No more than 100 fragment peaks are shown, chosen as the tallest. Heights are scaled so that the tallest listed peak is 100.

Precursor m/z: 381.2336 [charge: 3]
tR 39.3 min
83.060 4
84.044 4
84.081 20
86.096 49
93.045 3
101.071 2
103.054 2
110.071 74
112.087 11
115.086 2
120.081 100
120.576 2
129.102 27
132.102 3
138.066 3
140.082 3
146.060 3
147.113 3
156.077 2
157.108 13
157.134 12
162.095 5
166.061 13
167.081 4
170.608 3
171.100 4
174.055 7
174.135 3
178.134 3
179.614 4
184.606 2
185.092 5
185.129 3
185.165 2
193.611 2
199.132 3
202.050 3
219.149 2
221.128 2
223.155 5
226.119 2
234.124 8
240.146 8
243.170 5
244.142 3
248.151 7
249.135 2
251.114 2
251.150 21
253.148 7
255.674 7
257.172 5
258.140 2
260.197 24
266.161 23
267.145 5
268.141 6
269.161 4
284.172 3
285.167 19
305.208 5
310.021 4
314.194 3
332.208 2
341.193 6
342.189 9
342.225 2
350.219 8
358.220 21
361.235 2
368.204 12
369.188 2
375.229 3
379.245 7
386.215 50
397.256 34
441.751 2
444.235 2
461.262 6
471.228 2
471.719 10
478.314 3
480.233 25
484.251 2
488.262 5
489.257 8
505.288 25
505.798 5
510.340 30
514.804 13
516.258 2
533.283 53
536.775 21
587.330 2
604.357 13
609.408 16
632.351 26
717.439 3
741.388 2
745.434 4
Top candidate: RQTFVIHKL
How sure: 99%
PTMs: none
Formula: C53H88N16O12
Precursor mass error: +1.9 ppm
Intensity explained: 70%
Cleavages seen: 7 of 8
Source protein: Shugoshin 2 (SGO2, Q562F6)
Observed mass: 1140.679 Da
Fragment matches: 120.08 [immonium F] | 110.07 [immonium H] | 533.28 [b4] | 386.22 [b3] | 86.10 [immonium L/I] | 397.26 [y3] | 510.34 [y4] | 632.35 [b5] | 505.29 [a4] | 260.20 [y2] | 266.16 [internal HK] | 251.15 [internal IH] | 358.22 [a3] | 84.08 [immonium K-NH3] | 285.17 [b2] | 609.41 [y5] | 604.36 [a5] | 368.20 [b3-H2O] | 112.09 [immonium R-NH3] | 350.22 [internal VIH] | 255.67 [y4(2+)] | 379.25 [y3-H2O] | 268.14 [b2-NH3] | 243.17 [y2-NH3] | 223.16 [internal IH-CO] | 257.17 [a2] | 505.80 [b8(2+)] | 305.21 [y5(2+)] | 267.15 [b4(2+)] | 745.43 [b6] | 84.04 [immonium Q-NH3] | 478.31 [internal VIHK] | 375.23 [parent-H2O(3+)] | 132.10 [y1] | 717.44 [a6] | 199.13 [y3(2+)] | 184.61 [b3-H2O(2+)] | 101.07 [immonium Q] | 369.19 [b3-NH3] | 516.26 [b4-NH3] | 258.14 [b4-H2O(2+)] | 441.75 [b7(2+)] | 193.61 [b3(2+)]

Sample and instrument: Biological source: Homo sapiens. The sample: run type: fraction series; strain: SK-N-MC expressing HLA-A*02:01; material: cells; health: Ewing sarcoma; treatment: interferon gamma; dose: 100 IU/mL; time: 24 h; extract: HLA class I peptides (bb7.2 immunoprecipitation); fraction: 9. These peptides were analyzed without prior protease digestion. Fragmentation by HCD; spectra measured on Orbitrap Fusion.